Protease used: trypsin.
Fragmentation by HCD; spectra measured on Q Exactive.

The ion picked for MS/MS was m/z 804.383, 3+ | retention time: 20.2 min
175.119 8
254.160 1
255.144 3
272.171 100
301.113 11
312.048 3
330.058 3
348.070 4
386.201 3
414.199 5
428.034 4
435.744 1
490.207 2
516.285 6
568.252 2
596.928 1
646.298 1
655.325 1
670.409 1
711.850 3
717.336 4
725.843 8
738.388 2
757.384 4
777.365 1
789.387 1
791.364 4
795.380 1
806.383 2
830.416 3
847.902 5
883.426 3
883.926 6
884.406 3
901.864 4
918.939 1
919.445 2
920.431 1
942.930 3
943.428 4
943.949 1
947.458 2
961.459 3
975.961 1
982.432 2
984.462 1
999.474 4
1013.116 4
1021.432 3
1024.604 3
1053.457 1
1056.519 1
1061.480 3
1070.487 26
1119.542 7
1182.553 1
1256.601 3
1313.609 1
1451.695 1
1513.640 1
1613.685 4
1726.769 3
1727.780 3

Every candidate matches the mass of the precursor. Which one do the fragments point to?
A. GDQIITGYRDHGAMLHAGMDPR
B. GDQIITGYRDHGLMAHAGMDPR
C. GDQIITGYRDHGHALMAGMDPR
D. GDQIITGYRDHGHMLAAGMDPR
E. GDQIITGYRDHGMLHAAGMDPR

Option D, GDQIITGYRDHGHMLAAGMDPR. The number of matched b and y ions is 15 for A, 15 for B, 17 for C, 21 for D and 17 for E.

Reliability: very high, 99%
Assignments: y1 (175.12) | y2 (272.17) | y6 (646.30) | y7 (717.34) | y8 (830.42) | y9 (961.46) | y15 (1726.77) | y17^2 (942.93) | y18^2 (999.47) | b3 (301.11) | b4 (414.20) | b10 (1119.54) | b11 (1256.60) | b12 (1313.61) | b13^2 (725.84) | b14^2 (791.36) | b15^2 (847.90) | b16^2 (883.43) | b17^2 (918.94) | b18^2 (947.46) | b20^2 (1070.49) | y2-H2O (254.16) | y2-NH3 (255.14) | b20-H2O^2 (1061.48) | a4 (386.20) | b16^2 M+1 (883.93) | b17^2 M+1 (919.45) | y17^2 M+1 (943.43) | y15 M+1 (1727.78)